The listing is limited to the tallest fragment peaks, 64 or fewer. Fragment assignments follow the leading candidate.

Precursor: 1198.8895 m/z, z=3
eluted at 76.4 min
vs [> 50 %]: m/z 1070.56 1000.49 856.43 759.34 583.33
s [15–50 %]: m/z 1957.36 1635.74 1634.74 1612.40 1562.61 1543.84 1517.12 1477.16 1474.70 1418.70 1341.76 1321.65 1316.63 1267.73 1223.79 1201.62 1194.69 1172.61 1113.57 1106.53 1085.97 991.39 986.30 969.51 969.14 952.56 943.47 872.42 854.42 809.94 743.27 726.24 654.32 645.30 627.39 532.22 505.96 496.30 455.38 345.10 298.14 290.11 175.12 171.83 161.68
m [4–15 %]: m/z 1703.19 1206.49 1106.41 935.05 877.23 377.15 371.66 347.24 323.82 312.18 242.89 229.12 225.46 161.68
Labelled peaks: 175.12 -> y1; 312.18 -> y2; 496.30 -> y4; 583.33 -> y5; 856.43 -> y8; 969.51 -> y9; 1070.56 -> y10; 1201.62 -> y11; 1316.63 -> y12; 1474.70 -> y14; 1634.74 -> y15; 532.22 -> b4; 645.30 -> b5; 759.34 -> b6; 872.42 -> b7; 943.47 -> b8; 1000.49 -> b9; 1113.57 -> b10; 1635.74 -> y31-NH3++; 290.11 -> b2-H2O; 377.15 -> b3-H2O; 371.66 -> b6-NH3++; 854.42 -> b7-H2O; 229.12 -> int. ID; 345.10 -> int. DND
Best hit: [Carbamyl]-TYSHLNIAGLVGSIDNDFC[Carbamidomethyl]GTDMTIGTDSALHR, probability 99%
Elemental formula: C151H236N44O54S2; Calculated monoisotopic mass: 3593.6515 Da; Intensity explained: 55%; Protein's organism: Homo sapiens; Measured neutral mass: 3593.647 Da

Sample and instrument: Biological source: Homo sapiens. Experimental condition: clinical group: histologically normal; time: fetal; material: ovary; extract: basic reversed-phase peptide fractionation; method: basic reversed-phase fractionation, LTQ Orbitrap Elite; fraction: 13. Peptides were produced with trypsin as the protease. Which fragmentation method? HCD.